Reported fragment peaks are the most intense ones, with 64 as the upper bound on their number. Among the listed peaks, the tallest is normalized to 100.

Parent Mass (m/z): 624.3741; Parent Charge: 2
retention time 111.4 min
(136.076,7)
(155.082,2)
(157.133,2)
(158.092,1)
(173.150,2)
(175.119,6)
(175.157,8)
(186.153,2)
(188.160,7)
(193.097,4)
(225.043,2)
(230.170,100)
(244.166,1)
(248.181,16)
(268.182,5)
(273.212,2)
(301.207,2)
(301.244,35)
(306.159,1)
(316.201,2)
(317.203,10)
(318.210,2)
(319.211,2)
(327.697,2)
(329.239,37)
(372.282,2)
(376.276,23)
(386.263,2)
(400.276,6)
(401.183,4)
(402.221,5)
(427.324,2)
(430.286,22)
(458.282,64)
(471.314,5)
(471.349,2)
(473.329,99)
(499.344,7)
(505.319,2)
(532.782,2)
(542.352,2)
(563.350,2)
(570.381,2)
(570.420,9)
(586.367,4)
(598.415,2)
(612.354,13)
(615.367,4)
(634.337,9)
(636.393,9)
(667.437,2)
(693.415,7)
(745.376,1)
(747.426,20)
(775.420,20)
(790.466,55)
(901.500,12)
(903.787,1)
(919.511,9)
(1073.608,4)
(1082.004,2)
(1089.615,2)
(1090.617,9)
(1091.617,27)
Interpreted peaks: 376.276 [y(1)], 473.329 [y(2)], 636.393 [y(3)], 693.415 [y(4)], 790.466 [y(5)], 919.511 [y(6)], 329.239 [b(1)], 458.282 [b(2)], 612.354 [b(4)], 775.420 [b(5)], 901.500 [y(6)-18], 301.244 [a(1)], 430.286 [a(2)], 747.426 [a(5)], 615.367 [precursor-18^2], 155.082 [internal PG], 136.076 [immonium Y], 230.170 [cleaved tag]
Proposed sequence: [TMT6plex]-VEPGYPK[TMT6plex] (confidence 99%)
PTMs: a TMT 6/10/11-plex tag on the N-terminus and a TMT 6/10/11-plex tag on K7
Precursor error: +0.7 ppm
Explained intensity: 73%
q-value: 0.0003
Protein match: Matrix metalloproteinase-14 (MMP14, P50281)
Observed mass: 1246.734 Da

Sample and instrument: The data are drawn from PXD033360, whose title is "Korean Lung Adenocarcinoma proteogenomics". Organism(s): Homo sapiens. Experimental condition: material: lung tissue; clinical group: never-smoker lung adenocarcinoma without EGFR or ALK alteration; extract: tryptic peptides, high-pH reversed-phase fraction, global proteome; fraction: 19. Proteolysis was carried out with trypsin. The fragmentation method was HCD, and the measurements were made on Q Exactive.